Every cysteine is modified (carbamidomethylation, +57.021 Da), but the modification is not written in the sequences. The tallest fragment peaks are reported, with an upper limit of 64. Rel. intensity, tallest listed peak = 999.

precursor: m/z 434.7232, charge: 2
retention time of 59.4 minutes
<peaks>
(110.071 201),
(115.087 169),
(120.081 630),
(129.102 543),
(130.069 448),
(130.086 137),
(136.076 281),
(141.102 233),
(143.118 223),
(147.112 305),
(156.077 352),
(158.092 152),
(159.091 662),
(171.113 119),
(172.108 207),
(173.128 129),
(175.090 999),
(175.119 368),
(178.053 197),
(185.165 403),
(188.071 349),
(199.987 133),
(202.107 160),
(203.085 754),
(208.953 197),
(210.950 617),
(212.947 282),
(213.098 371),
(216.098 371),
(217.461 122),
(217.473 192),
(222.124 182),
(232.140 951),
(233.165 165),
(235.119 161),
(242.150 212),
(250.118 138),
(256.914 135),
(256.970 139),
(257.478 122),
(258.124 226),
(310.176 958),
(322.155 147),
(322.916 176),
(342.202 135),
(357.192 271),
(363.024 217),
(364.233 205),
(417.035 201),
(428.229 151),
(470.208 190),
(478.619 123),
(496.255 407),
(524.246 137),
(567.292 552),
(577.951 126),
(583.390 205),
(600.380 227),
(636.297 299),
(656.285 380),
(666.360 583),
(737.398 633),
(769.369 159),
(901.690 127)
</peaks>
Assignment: MAVAWYK 99%
Molecular formula: C42H61N9O9S | Calculated monoisotopic mass: 867.4313 Da | Mass error: +0.6 ppm | Bonds covered: 6 of 6 | Protein match: C-3 dehydrogenase (A0A0F7SF06) | Position in protein: 417-423 | Protein's organism: Phaffia rhodozyma | Neutral mass: 867.432 Da | Order not shown by the fragments: none
Peak labels: y1-H2O (129.102), y1-NH3 (130.086), immonium Y (136.076), y1 (147.112), immonium W (159.091), a2 (175.090), b2 (203.085), internal AVA (242.150), y2 (310.176), internal VAW (357.192), internal AVAW (428.229), y3 (496.255), y4 (567.292), y5 (666.360), y6 (737.398)

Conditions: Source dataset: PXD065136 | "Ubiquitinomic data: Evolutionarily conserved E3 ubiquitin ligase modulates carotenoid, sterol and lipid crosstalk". Organism(s): Phaffia rhodozyma. Experimental condition: strain: CBS 6938; genotype: wild type; material: cells; time: 12 h culture; extract: K-ε-GG ubiquitin remnant peptide enrichment. Enzyme: trypsin. Note that the data were acquired on Q Exactive HF-X with HCD fragmentation.